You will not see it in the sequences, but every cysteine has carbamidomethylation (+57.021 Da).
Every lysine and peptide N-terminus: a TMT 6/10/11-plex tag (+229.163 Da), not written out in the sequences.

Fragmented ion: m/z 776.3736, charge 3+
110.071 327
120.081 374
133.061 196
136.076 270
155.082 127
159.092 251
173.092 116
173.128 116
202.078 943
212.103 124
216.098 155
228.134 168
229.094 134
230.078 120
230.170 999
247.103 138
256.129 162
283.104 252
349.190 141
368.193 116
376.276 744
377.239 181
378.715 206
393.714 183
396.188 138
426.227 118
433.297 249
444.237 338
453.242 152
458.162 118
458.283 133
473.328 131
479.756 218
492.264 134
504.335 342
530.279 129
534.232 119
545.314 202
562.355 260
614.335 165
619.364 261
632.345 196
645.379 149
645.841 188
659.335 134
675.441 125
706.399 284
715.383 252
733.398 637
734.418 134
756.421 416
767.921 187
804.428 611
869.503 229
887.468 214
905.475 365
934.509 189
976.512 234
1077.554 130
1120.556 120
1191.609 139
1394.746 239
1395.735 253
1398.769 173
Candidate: EVSSTATATNVQTWFGGNNN, probability 99%
PTMs: only the fixed ones
Formula: C96[13C]4H152N27[15N]O36
Theoretical neutral mass: 2326.1029 Da
Explained intensity: 37%
Bond coverage: 11 of 19
Measured neutral mass: 2326.099 Da
Specificity: one end was not made by the enzyme
Stretches of unproven order: E1-V2, V11-N18
Fragment ions: 120.081 = Imm-F | 133.061 = y1 | 159.092 = Imm-W | 229.094 = y2-18 | 230.078 = y2-17 | 230.170 = cleaved tag | 247.103 = y2 | 458.162 = y5-17 | 458.283 = b2 | 545.314 = b3 | 614.335 = b4-18 | 632.345 = b4 | 715.383 = b5-18 | 733.398 = b5 | 804.428 = b6 | 887.468 = b7-18 | 905.475 = b7 | 976.512 = b8 | 1077.554 = b9 | 1191.609 = b10

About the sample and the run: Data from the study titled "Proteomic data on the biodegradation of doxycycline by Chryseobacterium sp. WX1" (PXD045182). This one is from Chryseobacterium sp. P567. Sample details: strain: WX1; material: cells; time: 24 h; medium: doxycycline degradation medium. Cleaved with trypsin. The peptide ions were fragmented by HCD; the mass spectrometer was Orbitrap Exploris 480.